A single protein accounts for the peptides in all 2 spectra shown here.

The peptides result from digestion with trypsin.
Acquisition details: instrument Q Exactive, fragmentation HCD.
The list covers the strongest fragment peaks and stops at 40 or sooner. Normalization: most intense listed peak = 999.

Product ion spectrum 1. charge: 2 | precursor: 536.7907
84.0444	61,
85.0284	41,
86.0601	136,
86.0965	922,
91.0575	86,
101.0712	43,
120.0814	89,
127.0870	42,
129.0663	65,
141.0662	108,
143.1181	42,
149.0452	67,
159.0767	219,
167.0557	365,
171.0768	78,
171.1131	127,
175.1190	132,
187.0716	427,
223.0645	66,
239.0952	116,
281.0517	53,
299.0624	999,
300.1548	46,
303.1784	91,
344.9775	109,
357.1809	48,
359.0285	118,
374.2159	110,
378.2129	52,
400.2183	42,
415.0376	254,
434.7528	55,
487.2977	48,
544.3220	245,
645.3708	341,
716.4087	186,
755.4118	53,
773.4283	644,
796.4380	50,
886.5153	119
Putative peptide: GEIGATGLAGAR
Confidence: 99%
Fragment annotation:
* 175.1190 = y1
* 303.1784 = y3
* 374.2159 = y4
* 487.2977 = y5
* 544.3220 = y6
* 645.3708 = y7
* 716.4087 = y8
* 773.4283 = y9
* 886.5153 = y10
* 187.0716 = b2
* 300.1548 = b3
* 357.1809 = b4
* 755.4118 = y9-H2O
* 378.2129 = y9-H2O++
* 434.7528 = y10-H2O++
* 159.0767 = a2
* 101.0712 = internal GA-CO
* 129.0663 = internal GA
* 143.1181 = internal IG-CO
* 171.1131 = internal IG
* 84.0444 = imm. E-H2O
* 86.0965 = imm. L/I

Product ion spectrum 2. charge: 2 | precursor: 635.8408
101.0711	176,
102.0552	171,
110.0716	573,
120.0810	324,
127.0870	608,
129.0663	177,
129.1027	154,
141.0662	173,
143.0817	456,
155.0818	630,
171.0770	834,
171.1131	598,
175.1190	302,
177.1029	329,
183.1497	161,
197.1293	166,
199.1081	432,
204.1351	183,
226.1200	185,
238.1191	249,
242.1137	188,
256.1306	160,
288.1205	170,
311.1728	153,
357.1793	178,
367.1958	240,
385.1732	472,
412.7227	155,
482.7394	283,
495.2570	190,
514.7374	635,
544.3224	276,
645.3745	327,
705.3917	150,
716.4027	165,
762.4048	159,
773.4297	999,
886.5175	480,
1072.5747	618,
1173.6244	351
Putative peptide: PTGEIGATGLAGAR
Confidence: 99%
Fragment annotation:
* 175.1190 = y1
* 544.3224 = y6
* 645.3745 = y7
* 716.4027 = y8
* 773.4297 = y9
* 886.5175 = y10
* 1072.5747 = y12
* 1173.6244 = y13
* 199.1081 = b2
* 256.1306 = b3
* 385.1732 = b4
* 238.1191 = b3-H2O
* 171.1131 = a2
* 357.1793 = a4
* 101.0711 = internal GA-CO
* 129.0663 = internal GA
* 288.1205 = internal TGE
* 102.0552 = imm. E

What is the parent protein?
Collagen type I alpha 2 (COL1A2, G9M6I6, Oreochromis niloticus).

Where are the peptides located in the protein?
PTGEIGATGLAGAR (371-384), GEIGATGLAGAR (373-384).

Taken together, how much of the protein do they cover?
Residues covered: 14; residues in the protein: 1350; coverage: 1%.